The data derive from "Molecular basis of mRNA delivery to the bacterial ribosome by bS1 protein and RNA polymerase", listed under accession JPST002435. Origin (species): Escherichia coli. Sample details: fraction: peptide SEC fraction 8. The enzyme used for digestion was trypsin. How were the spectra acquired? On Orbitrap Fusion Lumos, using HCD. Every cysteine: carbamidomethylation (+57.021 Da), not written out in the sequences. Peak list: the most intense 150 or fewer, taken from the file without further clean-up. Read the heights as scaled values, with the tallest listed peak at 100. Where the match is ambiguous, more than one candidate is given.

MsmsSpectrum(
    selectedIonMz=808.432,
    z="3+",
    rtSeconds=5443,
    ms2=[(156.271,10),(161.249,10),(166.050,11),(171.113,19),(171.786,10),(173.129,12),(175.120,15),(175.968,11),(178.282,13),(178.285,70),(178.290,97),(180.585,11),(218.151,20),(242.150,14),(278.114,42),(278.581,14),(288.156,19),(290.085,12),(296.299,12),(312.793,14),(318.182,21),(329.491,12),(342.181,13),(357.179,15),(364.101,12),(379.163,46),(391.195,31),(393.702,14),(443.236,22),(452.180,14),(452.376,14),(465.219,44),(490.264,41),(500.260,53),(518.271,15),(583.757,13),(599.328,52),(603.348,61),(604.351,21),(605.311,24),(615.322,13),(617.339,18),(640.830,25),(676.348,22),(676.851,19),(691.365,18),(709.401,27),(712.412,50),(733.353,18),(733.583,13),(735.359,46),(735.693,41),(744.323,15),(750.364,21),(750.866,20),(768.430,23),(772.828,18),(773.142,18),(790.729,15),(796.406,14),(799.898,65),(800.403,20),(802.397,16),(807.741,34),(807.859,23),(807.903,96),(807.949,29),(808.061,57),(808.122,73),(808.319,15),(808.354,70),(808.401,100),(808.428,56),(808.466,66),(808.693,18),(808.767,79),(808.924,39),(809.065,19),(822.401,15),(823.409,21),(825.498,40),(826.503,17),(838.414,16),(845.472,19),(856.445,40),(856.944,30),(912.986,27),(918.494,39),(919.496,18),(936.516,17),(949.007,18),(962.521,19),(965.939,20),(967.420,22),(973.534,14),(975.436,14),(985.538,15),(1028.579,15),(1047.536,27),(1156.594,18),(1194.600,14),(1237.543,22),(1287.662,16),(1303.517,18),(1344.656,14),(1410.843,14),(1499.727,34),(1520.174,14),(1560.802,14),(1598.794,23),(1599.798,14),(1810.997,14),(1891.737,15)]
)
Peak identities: none
Rank 1: unidentified